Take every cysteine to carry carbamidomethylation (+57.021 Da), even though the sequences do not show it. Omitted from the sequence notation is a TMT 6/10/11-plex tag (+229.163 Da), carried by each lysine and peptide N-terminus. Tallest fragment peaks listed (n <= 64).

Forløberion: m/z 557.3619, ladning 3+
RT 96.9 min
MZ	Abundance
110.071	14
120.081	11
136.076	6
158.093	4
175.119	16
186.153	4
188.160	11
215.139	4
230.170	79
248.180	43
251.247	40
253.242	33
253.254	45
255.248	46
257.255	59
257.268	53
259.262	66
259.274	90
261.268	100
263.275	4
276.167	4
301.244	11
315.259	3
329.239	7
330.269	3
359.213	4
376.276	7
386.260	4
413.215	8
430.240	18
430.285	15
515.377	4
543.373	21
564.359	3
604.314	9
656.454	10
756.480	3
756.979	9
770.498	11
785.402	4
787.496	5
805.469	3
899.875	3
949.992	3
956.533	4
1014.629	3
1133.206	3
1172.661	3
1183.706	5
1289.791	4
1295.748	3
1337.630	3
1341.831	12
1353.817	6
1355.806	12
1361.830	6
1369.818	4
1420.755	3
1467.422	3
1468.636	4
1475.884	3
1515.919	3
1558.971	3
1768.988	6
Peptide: VTLINLKPGTR, probability 99%
Explained intensity: 23%
Backbone bonds with an ion: 9 of 10
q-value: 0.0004
From protein: Purple acid phosphatase (MGAL_10B050541, A0A8B6CEP5)
Location: 100-110
What each peak is:
158.093 y1-NH3
175.119 y1
230.170 whole tag
276.167 y2
301.244 a1
329.239 b1
413.215 y4-NH3
430.240 y4
430.285 b2
515.377 a3
543.373 b3
564.359 y8++
656.454 b4
770.498 b5
787.496 y5
1014.629 y7
1341.831 y10

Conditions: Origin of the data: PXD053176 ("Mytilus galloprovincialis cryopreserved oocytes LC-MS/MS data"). Organism of origin: Mytilus galloprovincialis. Experimental condition: material: oocytes; multiplexed conditions: seawater control, DMSO 1.5 M, ethylene glycol 1.5 M, each cryoprotectant with flash freezing or monitored slow freezing; fraction: 8. For digestion, trypsin was used. These spectra were measured on LTQ Orbitrap Elite.